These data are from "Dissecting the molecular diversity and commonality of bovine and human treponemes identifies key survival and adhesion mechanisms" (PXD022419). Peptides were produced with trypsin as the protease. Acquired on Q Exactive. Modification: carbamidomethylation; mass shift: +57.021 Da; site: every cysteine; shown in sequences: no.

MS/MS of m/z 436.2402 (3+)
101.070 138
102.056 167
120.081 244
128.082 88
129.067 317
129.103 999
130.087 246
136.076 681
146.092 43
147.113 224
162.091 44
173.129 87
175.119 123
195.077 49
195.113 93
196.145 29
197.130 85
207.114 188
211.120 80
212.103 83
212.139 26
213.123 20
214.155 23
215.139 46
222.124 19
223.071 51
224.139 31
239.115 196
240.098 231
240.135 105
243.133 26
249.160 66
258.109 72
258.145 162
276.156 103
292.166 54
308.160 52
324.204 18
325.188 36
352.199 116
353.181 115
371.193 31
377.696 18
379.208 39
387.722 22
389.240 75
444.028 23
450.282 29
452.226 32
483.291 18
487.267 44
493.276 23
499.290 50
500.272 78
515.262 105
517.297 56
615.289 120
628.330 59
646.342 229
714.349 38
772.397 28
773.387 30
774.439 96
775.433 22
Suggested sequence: QQLYKEQLEK
Probability correct: 99%
PTMs: none; Bond coverage: 6 of 9; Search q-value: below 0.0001; Measured neutral mass: 1305.699 Da; Residues the ladder does not order: Q1-Y4
Peak identities:
101.070 138 a1
102.056 167 imm. E
120.081 244 ?
128.082 88 ?
129.067 317 ?
129.103 999 y1-H2O
130.087 246 y1-NH3
136.076 681 imm. Y
146.092 43 ?
147.113 224 y1
162.091 44 ?
173.129 87 ?
175.119 123 ?
195.077 49 ?
195.113 93 ?
196.145 29 ?
197.130 85 ?
207.114 188 ?
211.120 80 ?
212.103 83 ?
212.139 26 ?
213.123 20 ?
214.155 23 ?
215.139 46 int. LE-CO
222.124 19 ?
223.071 51 ?
224.139 31 ?
239.115 196 b2-H2O
240.098 231 b2-NH3
240.135 105 ?
243.133 26 int. LE
249.160 66 ?
258.109 72 int. EQ
258.145 162 y2-H2O
276.156 103 y2
292.166 54 int. YK
308.160 52 ?
324.204 18 ?
325.188 36 ?
352.199 116 b3-H2O
353.181 115 b3-NH3
371.193 31 int. EQL
377.696 18 ?
379.208 39 y6-NH3(2+)
387.722 22 y6(2+)
389.240 75 y3
444.028 23 ?
450.282 29 ?
452.226 32 ?
483.291 18 ?
487.267 44 ?
493.276 23 ?
499.290 50 y4-H2O
500.272 78 y4-NH3
515.262 105 b4-H2O
517.297 56 y4
615.289 120 ?
628.330 59 y5-H2O
646.342 229 y5
714.349 38 ?
772.397 28 b6-H2O
773.387 30 b6-NH3
774.439 96 y6
775.433 22 ?